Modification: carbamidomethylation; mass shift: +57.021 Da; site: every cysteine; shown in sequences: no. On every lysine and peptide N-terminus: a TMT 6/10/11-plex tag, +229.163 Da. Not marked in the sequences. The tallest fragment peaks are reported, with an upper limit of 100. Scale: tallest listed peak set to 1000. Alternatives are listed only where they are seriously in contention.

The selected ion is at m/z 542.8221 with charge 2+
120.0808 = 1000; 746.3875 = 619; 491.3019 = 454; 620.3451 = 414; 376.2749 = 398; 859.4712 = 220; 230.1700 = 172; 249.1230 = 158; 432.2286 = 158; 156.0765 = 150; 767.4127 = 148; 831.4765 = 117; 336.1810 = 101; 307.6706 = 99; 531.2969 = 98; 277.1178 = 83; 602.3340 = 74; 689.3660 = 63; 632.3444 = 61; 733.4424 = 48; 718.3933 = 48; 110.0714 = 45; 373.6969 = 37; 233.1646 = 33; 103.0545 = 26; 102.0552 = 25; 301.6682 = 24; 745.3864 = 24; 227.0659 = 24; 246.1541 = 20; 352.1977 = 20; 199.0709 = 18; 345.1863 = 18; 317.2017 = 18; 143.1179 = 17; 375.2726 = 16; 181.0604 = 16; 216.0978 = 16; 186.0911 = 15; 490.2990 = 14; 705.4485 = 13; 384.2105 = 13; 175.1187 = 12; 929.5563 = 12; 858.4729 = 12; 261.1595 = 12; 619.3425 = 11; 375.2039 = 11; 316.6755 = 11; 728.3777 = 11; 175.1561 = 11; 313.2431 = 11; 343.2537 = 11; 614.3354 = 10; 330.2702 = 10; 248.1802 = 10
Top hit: unassigned
Measured neutral mass: 1083.630 Da

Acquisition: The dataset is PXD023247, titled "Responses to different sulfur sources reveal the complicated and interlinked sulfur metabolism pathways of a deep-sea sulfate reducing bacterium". The sample was taken from Oceanidesulfovibrio marinus. Sample details: run type: fraction series; strain: CS1; material: cells. The digest was prepared with trypsin. Fragmentation was carried out by HCD, with Q Exactive Plus as the instrument.